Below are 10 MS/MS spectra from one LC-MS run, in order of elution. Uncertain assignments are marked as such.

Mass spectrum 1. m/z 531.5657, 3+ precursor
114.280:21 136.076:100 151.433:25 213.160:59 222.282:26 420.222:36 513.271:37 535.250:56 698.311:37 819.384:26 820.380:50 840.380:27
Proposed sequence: YSSSEAQAAYDSASR 0.90
Precursor error: +0.1 ppm
Share of listed intensity explained: 51%
What each peak is:
y4	420.222
y5	535.250
y6	698.311
y8	840.380
imm. Y	136.076

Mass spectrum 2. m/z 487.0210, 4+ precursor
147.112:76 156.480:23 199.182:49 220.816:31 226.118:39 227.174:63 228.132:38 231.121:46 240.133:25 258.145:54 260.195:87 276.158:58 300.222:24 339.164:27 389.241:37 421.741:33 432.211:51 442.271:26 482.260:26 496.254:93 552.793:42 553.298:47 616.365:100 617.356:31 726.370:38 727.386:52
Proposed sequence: KHQRPTNELPQGGIIEK 0.90
Precursor error: +0.4 ppm
Share of listed intensity explained: 62%
What each peak is:
y1	147.112
y2	276.158
y3	389.241
y6	616.365
b8(2+)	496.254
b9(2+)	552.793
y2-H2O	258.145
y7-NH3	727.386
int. II-CO	199.182
int. PQ	226.118
int. II	227.174
int. GGI	228.132
b9(2+)+i	553.298

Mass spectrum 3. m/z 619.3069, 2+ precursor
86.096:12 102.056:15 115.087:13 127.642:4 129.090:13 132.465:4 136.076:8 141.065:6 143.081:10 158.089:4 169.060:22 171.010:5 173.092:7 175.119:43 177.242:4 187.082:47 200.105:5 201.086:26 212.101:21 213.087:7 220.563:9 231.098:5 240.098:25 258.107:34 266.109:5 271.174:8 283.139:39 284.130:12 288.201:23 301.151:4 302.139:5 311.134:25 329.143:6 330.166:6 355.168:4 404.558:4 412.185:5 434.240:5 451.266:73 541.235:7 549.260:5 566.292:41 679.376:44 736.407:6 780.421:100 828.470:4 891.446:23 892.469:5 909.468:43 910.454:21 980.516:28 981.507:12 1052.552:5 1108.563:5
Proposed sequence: EGAAETLDYLR 0.99
Precursor error: +0.5 ppm
Share of listed intensity explained: 73%
What each peak is:
y1	175.119
y2	288.201
y3	451.266
y4	566.292
y5	679.376
y6	780.421
y7	909.468
y8	980.516
y10	1108.563
b3	258.107
b4	329.143
y1-NH3	158.089
y2-NH3	271.174
y3-NH3	434.240
y4-NH3	549.260
y7-H2O	891.446
b2-H2O	169.060
b3-H2O	240.098
b4-H2O	311.134
a1	102.056
a4	301.151
int. AA-CO	115.087
int. AA	143.081
int. AE-CO	173.092
int. GAA	200.105
int. AE	201.086
int. ET-H2O	213.087
int. ET	231.098
int. TLD	330.166
imm. L/I	86.096
imm. Y	136.076

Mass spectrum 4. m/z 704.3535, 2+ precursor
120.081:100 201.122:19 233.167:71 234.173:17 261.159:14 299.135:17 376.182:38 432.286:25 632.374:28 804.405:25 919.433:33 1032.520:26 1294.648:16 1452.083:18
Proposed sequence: IFDLDGDAETLAK 0.90
Precursor error: -0.3 ppm
Share of listed intensity explained: 78%
What each peak is:
y4	432.286
y8	804.405
y9	919.433
y10	1032.520
b2	261.159
b3	376.182
y2-NH3	201.122
a2	233.167
imm. F	120.081

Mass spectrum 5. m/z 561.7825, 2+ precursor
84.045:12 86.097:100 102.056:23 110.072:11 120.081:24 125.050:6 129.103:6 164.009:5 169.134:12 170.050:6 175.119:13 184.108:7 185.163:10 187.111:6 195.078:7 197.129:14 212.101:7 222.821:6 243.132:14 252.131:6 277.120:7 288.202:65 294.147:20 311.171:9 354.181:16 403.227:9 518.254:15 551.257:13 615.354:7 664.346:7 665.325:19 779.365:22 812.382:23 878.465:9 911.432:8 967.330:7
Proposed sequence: NPVFFDDLR 0.99
Precursor error: -0.1 ppm
Share of listed intensity explained: 62%
What each peak is:
y1	175.119
y2	288.202
y3	403.227
y4	518.254
y5	665.325
y6	812.382
b2	212.101
b3	311.171
b2-NH3	195.078
b3-NH3	294.147
a2	184.108
int. PV-CO	169.134
int. PV	197.129
imm. L/I	86.097
imm. F	120.081

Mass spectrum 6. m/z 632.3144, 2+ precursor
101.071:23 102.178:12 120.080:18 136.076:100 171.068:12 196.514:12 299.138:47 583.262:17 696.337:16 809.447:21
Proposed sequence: YYQLLSDFSK 0.60; or something unlisted 0.40
What each peak is:
y5	583.262
y7	809.447
a2	299.138
imm. Q	101.071
imm. F	120.080
imm. Y	136.076

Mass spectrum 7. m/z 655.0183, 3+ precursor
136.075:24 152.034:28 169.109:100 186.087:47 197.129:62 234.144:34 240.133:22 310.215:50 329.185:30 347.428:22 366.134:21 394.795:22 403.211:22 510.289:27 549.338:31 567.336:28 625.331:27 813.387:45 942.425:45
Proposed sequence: GQPVLVGTVAVETSDYISK 0.90
Precursor error: +1.1 ppm
Share of listed intensity explained: 36%
What each peak is:
y2	234.144
y4	510.289
y5	625.331
y7	813.387
y8	942.425
b2	186.087
imm. Y	136.075

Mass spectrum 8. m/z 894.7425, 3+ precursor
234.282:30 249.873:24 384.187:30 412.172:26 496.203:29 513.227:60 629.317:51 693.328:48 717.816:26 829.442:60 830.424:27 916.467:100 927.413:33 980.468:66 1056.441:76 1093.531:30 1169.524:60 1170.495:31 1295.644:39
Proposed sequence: TPANEPSTEELM(+15.99)ADSLSTVEEIM(+15.99)R 0.90
Precursor error: +0.3 ppm
Share of listed intensity explained: 66%
What each peak is:
y5	693.328
y8	980.468
b4	384.187
b5	513.227
b9	927.413
b10	1056.441
b11	1169.524
y7-CH4SO	829.442
y8-CH4SO	916.467
b5-NH3	496.203

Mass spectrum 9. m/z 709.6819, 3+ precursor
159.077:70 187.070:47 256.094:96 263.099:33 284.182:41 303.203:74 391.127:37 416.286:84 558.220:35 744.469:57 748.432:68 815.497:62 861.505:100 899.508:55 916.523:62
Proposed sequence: ATFDFSESYYTANTILGVK 0.60; or something unlisted 0.40
What each peak is:
y3	303.203
y4	416.286
y7	744.469
y8	815.497
y9-NH3	899.508

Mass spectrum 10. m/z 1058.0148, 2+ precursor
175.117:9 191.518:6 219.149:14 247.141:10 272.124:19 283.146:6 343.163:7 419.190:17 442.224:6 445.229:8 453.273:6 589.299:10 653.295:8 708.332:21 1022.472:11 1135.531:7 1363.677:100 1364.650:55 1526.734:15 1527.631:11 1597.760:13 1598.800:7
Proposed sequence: FVGDVAYPMISNLPFSSDR 0.90
Precursor error: +0.4 ppm
Share of listed intensity explained: 66%
What each peak is:
y1	175.117
y6	708.332
y9	1022.472
y12	1363.677
y13	1526.734
y14	1597.760
b2	247.141
b4	419.190
b6	589.299
a2	219.149
int. VGD	272.124

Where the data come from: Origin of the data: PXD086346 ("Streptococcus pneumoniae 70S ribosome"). The sample derives from Streptococcus pneumoniae TIGR4. Conditions of this sample: strain: TIGR4; material: purified 70S ribosome; genotype: wild type; extract: in-gel trypsin digest, three gel slices. Digested with trypsin. Acquisition was done on Q Exactive HF.